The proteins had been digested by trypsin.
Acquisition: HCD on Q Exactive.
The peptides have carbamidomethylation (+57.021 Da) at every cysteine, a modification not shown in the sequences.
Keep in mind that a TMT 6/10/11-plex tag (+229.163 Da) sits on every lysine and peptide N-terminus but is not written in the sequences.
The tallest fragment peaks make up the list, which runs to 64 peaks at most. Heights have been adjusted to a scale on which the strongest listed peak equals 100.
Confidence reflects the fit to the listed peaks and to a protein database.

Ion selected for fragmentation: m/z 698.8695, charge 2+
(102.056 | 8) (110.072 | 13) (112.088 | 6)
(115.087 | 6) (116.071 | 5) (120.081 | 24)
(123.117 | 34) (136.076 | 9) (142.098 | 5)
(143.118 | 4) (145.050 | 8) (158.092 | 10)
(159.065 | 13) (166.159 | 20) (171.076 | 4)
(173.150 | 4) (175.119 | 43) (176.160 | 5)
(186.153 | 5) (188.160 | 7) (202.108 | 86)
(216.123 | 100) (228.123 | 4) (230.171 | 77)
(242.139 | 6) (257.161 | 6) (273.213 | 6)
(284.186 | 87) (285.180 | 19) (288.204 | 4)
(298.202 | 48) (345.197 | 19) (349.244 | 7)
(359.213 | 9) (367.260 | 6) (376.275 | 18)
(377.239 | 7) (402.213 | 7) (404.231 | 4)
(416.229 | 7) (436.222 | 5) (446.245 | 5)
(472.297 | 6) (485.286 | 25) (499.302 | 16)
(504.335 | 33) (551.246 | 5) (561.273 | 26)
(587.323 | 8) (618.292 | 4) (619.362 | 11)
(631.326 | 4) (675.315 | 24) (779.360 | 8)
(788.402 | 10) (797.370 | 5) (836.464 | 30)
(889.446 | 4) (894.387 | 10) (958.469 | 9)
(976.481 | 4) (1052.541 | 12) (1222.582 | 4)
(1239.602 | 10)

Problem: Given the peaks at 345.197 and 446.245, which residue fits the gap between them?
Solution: Spacing 101.048 -> threonine (T), residue mass 101.048.

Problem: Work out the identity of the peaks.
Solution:
175.12 → y_1
836.46 → y_8
1052.54 → y_10
345.20 → b_1
446.25 → b_2
561.27 → b_3
618.29 → b_4
675.32 → b_5
788.40 → b_6
889.45 → b_7
976.48 → b_8
158.09 → y_1-NH3
257.16 → y_2-NH3
404.23 → y_3-NH3
958.47 → b_8-H2O
112.09 → R-NH3 immonium
120.08 → F immonium
230.17 → tag ion

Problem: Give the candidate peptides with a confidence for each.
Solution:
#1 DTDGGITSFVR	0.99

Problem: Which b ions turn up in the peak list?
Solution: b1, b2, b3, b4, b5, b6, b7 and b8.

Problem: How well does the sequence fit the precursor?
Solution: Since the calculated m/z is 698.8671, the error works out to +3.4 ppm.

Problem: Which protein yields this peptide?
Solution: Apoptotic protease-activating factor 1 (Apaf1, O88879), residues 101 to 111.